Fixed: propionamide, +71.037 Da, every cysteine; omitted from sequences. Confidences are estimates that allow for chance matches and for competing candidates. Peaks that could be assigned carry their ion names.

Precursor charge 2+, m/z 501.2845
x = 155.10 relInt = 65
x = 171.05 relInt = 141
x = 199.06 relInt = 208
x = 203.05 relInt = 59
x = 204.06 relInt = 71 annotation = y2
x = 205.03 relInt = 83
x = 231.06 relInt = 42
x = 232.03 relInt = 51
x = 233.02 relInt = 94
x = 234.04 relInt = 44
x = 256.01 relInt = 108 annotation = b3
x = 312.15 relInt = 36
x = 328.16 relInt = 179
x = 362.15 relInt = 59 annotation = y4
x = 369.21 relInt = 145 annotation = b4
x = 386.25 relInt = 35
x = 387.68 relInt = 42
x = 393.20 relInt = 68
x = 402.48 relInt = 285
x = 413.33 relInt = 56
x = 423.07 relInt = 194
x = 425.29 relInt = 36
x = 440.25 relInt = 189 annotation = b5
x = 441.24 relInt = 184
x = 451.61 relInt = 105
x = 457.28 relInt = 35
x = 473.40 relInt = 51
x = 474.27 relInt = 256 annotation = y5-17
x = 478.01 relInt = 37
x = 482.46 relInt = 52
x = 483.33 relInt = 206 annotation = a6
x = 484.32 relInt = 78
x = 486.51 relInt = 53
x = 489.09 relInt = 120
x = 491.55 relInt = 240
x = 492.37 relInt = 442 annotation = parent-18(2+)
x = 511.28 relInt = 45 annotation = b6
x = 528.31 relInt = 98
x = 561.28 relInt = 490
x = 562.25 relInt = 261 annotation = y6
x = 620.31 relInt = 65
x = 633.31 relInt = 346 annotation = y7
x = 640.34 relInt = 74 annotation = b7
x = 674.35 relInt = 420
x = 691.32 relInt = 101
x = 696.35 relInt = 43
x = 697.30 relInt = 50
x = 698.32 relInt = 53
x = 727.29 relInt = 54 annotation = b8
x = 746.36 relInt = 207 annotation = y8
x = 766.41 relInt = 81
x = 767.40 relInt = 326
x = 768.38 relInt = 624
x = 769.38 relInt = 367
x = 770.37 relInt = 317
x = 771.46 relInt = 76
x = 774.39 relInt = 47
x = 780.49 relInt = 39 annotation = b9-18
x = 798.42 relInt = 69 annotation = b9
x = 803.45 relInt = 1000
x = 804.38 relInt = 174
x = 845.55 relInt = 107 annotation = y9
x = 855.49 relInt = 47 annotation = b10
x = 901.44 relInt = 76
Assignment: GVVLAAESAGK (confidence 0.99)
Modified residues: none
Molecular formula: C43H76N12O15
Precursor error: -0.9 ppm
Matched intensity: 28%
Backbone bonds with an ion: 9 of 10
Measured neutral mass: 1000.554 Da
Residues whose order the peaks leave open: G1-V2

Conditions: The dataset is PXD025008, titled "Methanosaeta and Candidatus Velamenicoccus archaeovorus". Conditions of this sample: run type: fraction series; organism: Methanosaeta and Candidatus Velamenicoccus archaeovorus (enrichment culture); material: cells; medium: methanogenic medium with limonene as carbon source; extract: 10 000 S pellet (10kS cells); fraction: gel slice 02. Proteolysis: trypsin. The peptide ions were fragmented by CID; the mass spectrometer was LTQ Orbitrap Velos. Fragment masses are of low resolution, good to about 0.5 m/z.